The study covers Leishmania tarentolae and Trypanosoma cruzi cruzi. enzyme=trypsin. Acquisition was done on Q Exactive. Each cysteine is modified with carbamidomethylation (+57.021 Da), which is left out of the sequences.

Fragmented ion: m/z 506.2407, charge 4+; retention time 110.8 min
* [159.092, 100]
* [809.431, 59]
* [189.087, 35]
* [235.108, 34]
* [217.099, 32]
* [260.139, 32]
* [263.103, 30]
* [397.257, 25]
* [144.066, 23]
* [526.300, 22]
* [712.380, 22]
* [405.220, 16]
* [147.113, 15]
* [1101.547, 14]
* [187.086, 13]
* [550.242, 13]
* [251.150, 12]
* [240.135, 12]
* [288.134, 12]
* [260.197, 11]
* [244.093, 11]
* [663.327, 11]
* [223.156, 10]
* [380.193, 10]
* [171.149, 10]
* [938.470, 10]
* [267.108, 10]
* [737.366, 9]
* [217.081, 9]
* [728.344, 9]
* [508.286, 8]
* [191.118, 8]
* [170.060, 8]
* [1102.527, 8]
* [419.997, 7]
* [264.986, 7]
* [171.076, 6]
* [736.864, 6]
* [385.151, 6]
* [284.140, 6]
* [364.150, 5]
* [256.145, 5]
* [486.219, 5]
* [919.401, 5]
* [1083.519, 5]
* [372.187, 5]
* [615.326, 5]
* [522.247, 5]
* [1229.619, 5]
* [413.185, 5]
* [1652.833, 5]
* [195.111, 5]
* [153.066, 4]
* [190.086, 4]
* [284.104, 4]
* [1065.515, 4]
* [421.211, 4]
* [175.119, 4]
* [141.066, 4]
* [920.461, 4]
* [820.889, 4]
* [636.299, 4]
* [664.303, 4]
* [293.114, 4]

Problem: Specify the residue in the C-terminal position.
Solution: That is lysine (K).

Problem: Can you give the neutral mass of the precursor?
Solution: Evaluating 4 × (m/z − 1.00728) gives 2020.934 Da.

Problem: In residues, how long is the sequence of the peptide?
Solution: 15 residues.

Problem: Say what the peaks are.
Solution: 147.113 -> y1 +K, 260.197 -> y2 +L, 397.257 -> y3 +H, 526.300 -> y4 +E, 712.380 -> y5 +W, 809.431 -> y6 +P, 405.220 -> y6(2+), 938.470 -> y7 +E, 1101.547 -> y8 +Y, 615.326 -> y9(2+) +K, 736.864 -> y11(2+) +NE, 263.103 -> b2 +FD, 364.150 -> b3 +T, 508.286 -> y4-H2O, 920.461 -> y7-H2O, 1083.519 -> y8-H2O, 728.344 -> y11-NH3(2+), 820.889 -> y12-H2O(2+), 235.108 -> a2, 189.087 -> internal-DT-CO, 217.081 -> internal-DT, 223.156 -> internal-HL-CO, 244.093 -> internal-NE, 251.150 -> internal-HL, 256.145 -> internal-PW-CO, 260.139 -> internal-TW-CO, 267.108 -> internal-EH, 284.140 -> internal-PW, 288.134 -> internal-TW, 293.114 -> internal-YE, 372.187 -> internal-NEK, 380.193 -> internal-EHL, 413.185 -> internal-EPW, 421.211 -> internal-EKY, 550.242 -> internal-PWEH, 663.327 -> internal-PWEHL, 159.092 -> Imm-W, 737.366 -> y11(2+) 13C

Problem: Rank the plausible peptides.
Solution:
- FDTWNEKYEPWEHLK (very high, 99%)

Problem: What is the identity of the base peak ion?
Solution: Ion: Imm-W. m/z: 159.092. Corresponds to the immonium ion of tryptophan.

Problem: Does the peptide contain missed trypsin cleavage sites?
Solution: Yes, 1: after K7.